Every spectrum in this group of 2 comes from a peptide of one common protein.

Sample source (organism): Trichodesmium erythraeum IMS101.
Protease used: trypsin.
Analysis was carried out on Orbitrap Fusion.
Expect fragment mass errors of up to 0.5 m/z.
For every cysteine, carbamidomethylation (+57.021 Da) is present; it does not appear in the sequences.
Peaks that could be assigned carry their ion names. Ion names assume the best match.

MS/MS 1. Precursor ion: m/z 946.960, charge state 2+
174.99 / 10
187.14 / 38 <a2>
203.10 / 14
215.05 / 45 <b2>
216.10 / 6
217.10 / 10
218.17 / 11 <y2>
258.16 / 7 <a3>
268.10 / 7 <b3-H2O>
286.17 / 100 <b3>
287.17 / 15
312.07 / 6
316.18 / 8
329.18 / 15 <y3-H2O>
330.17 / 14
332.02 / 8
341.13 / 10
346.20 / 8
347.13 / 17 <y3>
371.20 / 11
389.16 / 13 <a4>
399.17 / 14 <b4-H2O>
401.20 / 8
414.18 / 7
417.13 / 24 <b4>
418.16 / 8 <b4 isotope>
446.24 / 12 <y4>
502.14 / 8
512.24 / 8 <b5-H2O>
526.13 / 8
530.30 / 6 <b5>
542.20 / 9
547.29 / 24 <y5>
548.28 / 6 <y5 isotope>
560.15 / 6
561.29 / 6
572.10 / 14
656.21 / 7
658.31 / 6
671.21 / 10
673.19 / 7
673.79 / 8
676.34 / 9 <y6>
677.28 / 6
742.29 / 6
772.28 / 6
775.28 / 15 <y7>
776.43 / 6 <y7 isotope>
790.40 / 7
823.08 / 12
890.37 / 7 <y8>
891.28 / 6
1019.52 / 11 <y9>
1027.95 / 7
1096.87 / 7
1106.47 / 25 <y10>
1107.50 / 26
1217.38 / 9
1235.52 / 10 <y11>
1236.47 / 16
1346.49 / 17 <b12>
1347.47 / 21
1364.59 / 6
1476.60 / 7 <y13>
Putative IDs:
1) TIAMIQESEDVETVEAK (99%)

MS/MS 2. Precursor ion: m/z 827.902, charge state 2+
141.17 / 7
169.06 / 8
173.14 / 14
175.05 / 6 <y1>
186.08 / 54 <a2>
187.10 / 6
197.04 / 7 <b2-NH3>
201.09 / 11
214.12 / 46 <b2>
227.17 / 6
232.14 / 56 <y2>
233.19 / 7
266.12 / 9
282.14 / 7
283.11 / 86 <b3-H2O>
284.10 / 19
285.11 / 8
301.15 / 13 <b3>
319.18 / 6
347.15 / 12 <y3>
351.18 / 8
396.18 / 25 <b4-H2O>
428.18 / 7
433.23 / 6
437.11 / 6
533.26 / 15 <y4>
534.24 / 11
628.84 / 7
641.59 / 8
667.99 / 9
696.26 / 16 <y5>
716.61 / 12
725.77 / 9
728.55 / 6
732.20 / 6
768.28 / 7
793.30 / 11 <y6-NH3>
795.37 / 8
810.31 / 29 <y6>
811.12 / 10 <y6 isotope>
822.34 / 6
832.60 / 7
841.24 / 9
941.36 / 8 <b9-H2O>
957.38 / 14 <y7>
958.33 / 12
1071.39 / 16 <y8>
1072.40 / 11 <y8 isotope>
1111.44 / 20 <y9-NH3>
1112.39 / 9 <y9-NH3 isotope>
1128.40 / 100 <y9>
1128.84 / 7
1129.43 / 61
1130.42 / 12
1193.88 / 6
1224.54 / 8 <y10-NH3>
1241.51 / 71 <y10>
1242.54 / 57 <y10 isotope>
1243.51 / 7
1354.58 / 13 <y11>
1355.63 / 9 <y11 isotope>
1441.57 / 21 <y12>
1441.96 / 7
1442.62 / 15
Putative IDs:
1) NVSILGNFNYWDGR (99%)

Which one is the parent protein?
1,4-alpha-glucan branching enzyme GlgB (glgB, Q114I1).

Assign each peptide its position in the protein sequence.
NVSILGNFNYWDGR (150-163), TIAMIQESEDVETVEAK (755-771).

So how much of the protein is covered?
The coverage comes to 31 of 776 residues, or 4%.